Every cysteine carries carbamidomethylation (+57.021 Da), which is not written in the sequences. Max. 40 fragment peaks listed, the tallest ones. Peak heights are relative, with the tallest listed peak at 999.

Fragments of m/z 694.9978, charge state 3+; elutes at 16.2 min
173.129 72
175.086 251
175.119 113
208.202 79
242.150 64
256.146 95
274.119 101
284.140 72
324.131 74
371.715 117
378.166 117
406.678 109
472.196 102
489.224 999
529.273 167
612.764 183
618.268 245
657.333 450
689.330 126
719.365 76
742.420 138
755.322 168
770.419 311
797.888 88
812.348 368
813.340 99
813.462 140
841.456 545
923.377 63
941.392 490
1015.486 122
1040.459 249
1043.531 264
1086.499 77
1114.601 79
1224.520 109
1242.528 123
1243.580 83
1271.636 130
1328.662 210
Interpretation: SIRGDQIAW(ox)VEGHEPGCR
Confidence: 0.90
Close rivals: none in contention
Modified residues: oxidation on W9; Calculated mass: 2081.9701 Da; Intensity explained: 85%; Backbone bonds with an ion: 11 of 17; Species: Homo sapiens; Measured neutral mass: 2081.972 Da; Residues whose order the peaks leave open: S1-D5, P15-C17
Peaks accounted for: a2 = 173.129, y1 = 175.119, int. QI = 242.150, int. AW(ox) = 274.119, int. EGH = 324.131, y6^2 = 378.166, y7^2 = 406.678, y4-NH3 = 472.196, y4 = 489.224, b5 = 529.273, y10-H2O^2 = 612.764, y5 = 618.268, b6 = 657.333, p-NH3^3 = 689.330, a7 = 742.420, y6 = 755.322, b7 = 770.419, b14^2 = 797.888, y7 = 812.348, a8 = 813.462, b8 = 841.456, y8-H2O = 923.377, y8 = 941.392, y9 = 1040.459, b9 = 1043.531, y10-H2O = 1224.520, y10 = 1242.528, b11 = 1271.636, b12 = 1328.662

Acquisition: Species sampled: Homo sapiens. Experimental condition: material: cell lysate GST pull-down; extract: GST affinity purification, tryptic peptides. The protease here was trypsin. MS/MS on Q Exactive, fragmentation by HCD.